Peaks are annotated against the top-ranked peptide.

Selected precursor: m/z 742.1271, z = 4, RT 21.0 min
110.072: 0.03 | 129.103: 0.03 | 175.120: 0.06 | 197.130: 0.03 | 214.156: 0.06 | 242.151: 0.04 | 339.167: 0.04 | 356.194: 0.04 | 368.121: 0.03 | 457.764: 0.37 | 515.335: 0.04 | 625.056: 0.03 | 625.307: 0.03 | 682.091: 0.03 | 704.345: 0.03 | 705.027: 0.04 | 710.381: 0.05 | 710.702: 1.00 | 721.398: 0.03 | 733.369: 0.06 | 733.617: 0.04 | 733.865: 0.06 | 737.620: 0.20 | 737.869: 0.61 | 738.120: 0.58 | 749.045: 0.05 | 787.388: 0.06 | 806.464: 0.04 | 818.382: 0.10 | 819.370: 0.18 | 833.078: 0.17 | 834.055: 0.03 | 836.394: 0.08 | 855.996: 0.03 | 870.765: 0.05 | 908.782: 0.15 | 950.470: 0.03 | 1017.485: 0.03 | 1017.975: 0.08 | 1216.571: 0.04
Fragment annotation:
m/z 175.120: y1
m/z 515.335: y4
m/z 457.764: y7^2+
m/z 710.702: y18^3+
m/z 749.045: y19^3+
m/z 787.388: y20^3+
m/z 833.078: y21^3+
m/z 870.765: y22^3+
m/z 908.782: y23^3+
m/z 242.151: b2
m/z 356.194: b3
m/z 836.394: b7
m/z 339.167: b3-NH3
m/z 704.345: b6-NH3
m/z 818.382: b7-H2O
m/z 819.370: b7-NH3
m/z 1017.485: b18-H2O^2+
m/z 1017.975: b18-NH3^2+
m/z 214.156: a2
m/z 737.620: prec-H2O^4+
m/z 737.869: prec-NH3^4+
m/z 368.121: int HDD
m/z 110.072: Imm-H
m/z 738.120: prec-NH3^4+ 13C
Candidate peptides:
- QLNIHDDPGRNNANTLYDQRDQLVR - 90%
Formula: C123H197N43O43
Calculated mass: 2964.4550 Da
Backbone bonds with an ion: 9 of 24
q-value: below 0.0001
Species: Nitratidesulfovibrio vulgaris
Precursor neutral mass: 2964.479 Da
Order not fixed by the main ion series: Q1-L2, P8-D18, Q19-D21, Q22-V24

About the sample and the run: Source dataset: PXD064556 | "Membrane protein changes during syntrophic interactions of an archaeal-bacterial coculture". The study's record names Nitratidesulfovibrio vulgaris str. Hildenborough and Methanococcus maripaludis S2. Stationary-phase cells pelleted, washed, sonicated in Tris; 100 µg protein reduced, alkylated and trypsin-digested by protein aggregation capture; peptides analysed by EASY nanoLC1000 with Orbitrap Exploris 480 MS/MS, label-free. The sample: material: whole cells; medium: CCMA medium, anaerobic, 37 °C; time: stationary phase. The protease here was trypsin. Note that the data were acquired on Orbitrap Exploris 480 with HCD fragmentation.